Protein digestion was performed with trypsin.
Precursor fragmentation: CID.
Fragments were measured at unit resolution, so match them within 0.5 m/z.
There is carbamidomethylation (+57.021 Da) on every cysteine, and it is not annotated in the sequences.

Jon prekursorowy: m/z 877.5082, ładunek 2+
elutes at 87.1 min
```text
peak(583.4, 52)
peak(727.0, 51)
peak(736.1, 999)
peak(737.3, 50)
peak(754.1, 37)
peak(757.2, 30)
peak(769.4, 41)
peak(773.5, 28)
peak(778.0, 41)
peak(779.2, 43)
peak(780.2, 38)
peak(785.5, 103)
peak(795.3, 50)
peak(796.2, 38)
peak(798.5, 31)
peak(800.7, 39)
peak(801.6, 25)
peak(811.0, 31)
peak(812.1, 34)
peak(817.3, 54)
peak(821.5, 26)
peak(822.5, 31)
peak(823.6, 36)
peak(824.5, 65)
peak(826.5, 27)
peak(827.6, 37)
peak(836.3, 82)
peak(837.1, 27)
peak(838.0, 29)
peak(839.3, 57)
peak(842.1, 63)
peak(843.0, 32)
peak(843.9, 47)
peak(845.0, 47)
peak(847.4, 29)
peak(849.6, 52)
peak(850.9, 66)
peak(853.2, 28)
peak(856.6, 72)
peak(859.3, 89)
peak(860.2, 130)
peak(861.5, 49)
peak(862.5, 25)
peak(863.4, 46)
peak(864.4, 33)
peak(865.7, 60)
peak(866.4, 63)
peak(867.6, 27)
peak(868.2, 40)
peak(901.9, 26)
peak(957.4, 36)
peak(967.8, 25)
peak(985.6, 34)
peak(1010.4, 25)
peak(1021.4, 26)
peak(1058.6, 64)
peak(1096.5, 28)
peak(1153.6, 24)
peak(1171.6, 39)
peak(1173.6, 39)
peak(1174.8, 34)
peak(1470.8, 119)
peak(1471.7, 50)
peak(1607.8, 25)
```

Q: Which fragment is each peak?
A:
ion	m/z
y(5)	583.4
y(9)	1058.6
y(10) +D	1173.6
y(13) +PSL	1470.8
y(13)++	736.1
y(14)++ +V	785.5
b(10)	985.6
b(11) +W	1171.6
b(15)	1607.8
b(9)-H2O	866.4
b(11)-H2O	1153.6
b(9)-H2O M+1	867.6
y(13) M+1	1471.7

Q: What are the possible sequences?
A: ALVPSLDTSTWPLLLK
Match probability: 0.99

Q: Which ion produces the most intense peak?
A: The signal at m/z 736.1 is annotated y(13)++: the last 13 residues (PSLDTSTWPLLLK), charge 2+.

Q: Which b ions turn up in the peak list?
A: b10, b11 and b15.